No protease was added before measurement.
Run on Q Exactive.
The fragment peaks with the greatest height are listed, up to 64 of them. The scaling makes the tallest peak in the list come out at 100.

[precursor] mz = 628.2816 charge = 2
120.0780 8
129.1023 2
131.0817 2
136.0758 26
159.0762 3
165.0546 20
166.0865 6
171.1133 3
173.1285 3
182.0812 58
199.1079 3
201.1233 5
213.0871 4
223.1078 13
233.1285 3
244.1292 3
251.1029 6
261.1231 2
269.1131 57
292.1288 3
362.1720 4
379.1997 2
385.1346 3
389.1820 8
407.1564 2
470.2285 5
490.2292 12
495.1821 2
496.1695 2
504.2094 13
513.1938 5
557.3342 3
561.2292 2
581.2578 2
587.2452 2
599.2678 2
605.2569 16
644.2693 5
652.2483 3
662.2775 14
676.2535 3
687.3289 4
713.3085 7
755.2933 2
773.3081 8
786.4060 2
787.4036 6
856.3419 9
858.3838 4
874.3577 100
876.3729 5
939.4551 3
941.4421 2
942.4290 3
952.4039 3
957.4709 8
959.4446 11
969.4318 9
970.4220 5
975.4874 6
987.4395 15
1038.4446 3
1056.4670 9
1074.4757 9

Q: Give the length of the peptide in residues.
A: 11 residues in total.

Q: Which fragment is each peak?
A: y_1 at 182.0812, y_2 at 269.1131, b_2 at 199.1079, b_3 at 362.1720, b_4 at 490.2292, b_5 at 605.2569, b_6 at 662.2775, b_8 at 874.3577, b_9 at 987.4395, b_10 at 1074.4757, y_2-H2O at 251.1029, y_8-H2O at 876.3729, b_5-H2O at 587.2452, b_6-H2O at 644.2693, b_8-H2O at 856.3419, b_9-H2O at 969.4318, b_9-NH3 at 970.4220, b_10-H2O at 1056.4670, a_2 at 171.1133, a_9 at 959.4446, int. IS-CO at 173.1285, int. IS at 201.1233, int. PD at 213.0871, int. PY-CO at 233.1285, int. PY at 261.1231, int. YQ at 292.1288, int. DGPD at 385.1346, int. PYQ at 389.1820, int. YQD at 407.1564, int. PYQD at 504.2094, int. PYQDG at 561.2292, immonium Y at 136.0758

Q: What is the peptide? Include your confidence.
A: TPYQDGPDISY
Chance of being right: 98%

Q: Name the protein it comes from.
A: Inhibitor of Bruton tyrosine kinase (IBTK, Q9P2D0), residues 940 to 950.